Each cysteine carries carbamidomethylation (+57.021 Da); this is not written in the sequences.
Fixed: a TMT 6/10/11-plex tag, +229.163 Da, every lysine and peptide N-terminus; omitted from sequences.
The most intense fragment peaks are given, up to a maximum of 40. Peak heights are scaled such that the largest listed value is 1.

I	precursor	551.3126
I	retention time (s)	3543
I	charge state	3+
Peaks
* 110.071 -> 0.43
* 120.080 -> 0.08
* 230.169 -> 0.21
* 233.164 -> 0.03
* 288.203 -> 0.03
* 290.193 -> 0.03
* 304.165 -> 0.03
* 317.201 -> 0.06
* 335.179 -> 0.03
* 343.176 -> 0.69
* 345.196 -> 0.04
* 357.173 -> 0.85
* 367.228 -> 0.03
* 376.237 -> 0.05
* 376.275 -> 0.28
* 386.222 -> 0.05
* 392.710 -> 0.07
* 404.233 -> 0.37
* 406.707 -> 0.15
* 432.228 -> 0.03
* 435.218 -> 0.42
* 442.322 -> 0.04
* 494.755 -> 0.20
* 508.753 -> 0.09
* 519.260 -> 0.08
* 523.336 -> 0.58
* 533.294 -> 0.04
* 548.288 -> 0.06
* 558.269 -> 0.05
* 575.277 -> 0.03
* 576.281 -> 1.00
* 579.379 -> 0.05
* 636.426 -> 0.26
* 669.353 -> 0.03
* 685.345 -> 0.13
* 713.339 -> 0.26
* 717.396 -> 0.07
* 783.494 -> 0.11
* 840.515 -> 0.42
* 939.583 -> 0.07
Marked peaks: 376.275 (y1), 636.426 (y3), 783.494 (y4), 840.515 (y5), 939.583 (y6), 345.196 (b1), 432.228 (b2), 519.260 (b3), 576.281 (b4), 713.339 (b5), 357.173 (b5++), 406.707 (b6++), 435.218 (b7++), 508.753 (b8++), 558.269 (b4-H2O), 317.201 (a1), 404.233 (a2), 548.288 (a4), 685.345 (a5), 304.165 (int(VGF)), 110.071 (immonium H), 120.080 (immonium F), 230.169 (tag ion)
Peptide candidates:
1. DSSGHVGFIFK (confidence 99%)
Mods: only the fixed ones | Formula: C71[13C]8H120N16[15N]2O20 | Theoretical neutral mass: 1650.9135 Da | Matched intensity: 73% | Bond coverage: 9 of 10 | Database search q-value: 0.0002 | Source protein: Syntenin-1 (Sdcbp, O08992) | Protein's organism: Mus musculus | Neutral mass: 1650.916 Da

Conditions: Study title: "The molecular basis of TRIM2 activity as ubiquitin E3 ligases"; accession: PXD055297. The study covers Homo sapiens and Mus musculus. Sample details: method: TMT isobaric labelling, high pH reversed-phase fractionation, nanoLC-MS/MS DDA; fraction: fraction 3. Protease used: trypsin. Ions fragmented via HCD.